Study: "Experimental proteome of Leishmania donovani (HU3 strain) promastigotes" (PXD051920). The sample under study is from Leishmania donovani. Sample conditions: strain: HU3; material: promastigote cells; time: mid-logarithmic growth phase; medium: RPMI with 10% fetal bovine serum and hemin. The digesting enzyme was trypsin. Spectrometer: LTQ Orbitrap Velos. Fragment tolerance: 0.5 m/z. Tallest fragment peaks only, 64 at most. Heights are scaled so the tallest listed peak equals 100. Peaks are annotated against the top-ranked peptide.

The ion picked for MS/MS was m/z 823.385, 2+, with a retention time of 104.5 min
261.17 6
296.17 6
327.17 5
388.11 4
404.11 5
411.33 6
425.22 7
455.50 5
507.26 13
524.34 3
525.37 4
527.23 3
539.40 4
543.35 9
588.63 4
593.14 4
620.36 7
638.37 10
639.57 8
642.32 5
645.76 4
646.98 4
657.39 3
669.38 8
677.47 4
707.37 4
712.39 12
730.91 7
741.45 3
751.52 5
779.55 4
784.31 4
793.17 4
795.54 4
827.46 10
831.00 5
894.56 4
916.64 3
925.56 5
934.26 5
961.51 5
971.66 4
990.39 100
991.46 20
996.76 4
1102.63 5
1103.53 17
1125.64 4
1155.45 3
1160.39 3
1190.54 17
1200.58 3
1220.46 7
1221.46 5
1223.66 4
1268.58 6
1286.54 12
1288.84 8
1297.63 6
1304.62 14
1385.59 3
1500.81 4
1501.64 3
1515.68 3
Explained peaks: 261.17 -> y2, 712.39 -> y5, 827.46 -> y6, 990.39 -> y7, 1103.53 -> y8, 1190.54 -> y9, 1304.62 -> y10, 543.35 -> b5, 1286.54 -> y10-H2O, 525.37 -> b5-H2O, 638.37 -> b6-H2O, 916.64 -> b8-H2O, 991.46 -> y7 iso1
Candidate peptides:
- ELVNSIYDC(cam)QYNK	99%
Formula: C71H108N18O25S; Explained intensity: 48%; Backbone bonds with an ion: 7 of 12; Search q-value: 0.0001; Measured neutral mass: 1644.755 Da